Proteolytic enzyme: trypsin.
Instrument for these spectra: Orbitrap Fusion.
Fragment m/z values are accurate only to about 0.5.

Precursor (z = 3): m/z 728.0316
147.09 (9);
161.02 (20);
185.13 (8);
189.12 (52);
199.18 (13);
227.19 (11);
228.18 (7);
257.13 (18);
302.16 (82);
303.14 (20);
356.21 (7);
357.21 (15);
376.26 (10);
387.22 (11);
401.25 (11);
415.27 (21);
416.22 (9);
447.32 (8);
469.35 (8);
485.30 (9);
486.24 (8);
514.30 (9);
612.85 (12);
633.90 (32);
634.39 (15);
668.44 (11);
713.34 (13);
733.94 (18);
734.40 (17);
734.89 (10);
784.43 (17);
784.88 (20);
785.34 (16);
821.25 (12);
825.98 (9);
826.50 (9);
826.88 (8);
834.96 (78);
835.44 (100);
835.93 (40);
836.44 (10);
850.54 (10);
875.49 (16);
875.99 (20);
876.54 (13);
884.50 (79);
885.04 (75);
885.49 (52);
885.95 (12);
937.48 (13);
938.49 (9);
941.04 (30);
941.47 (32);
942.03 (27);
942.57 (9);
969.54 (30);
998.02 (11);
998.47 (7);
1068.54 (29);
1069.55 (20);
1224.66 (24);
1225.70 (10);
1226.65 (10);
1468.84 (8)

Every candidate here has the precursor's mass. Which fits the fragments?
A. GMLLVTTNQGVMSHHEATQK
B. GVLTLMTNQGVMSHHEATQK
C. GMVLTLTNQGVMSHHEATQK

A
Matching b and y ions: 21 for A, 14 for B and 16 for C.

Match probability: 0.99
Fragment matches: y1 147.09; y3 376.26; y4 447.32; y6 713.34; y6(2+) 357.21; y7 850.54; y8 937.48; y8(2+) 469.35; y9 1068.54; y11 1224.66; y11(2+) 612.85; y13(2+) 733.94; y14(2+) 784.43; y15(2+) 834.96; y16(2+) 884.50; y17(2+) 941.04; b2 189.12; b3 302.16; b4 415.27; b5 514.30; y2-H2O 257.13; y15-H2O(2+) 825.98; y16-H2O(2+) 875.49; b10-NH3 998.47; a2 161.02; y8 iso1 938.49; y9 iso1 1069.55; y11 iso1 1225.70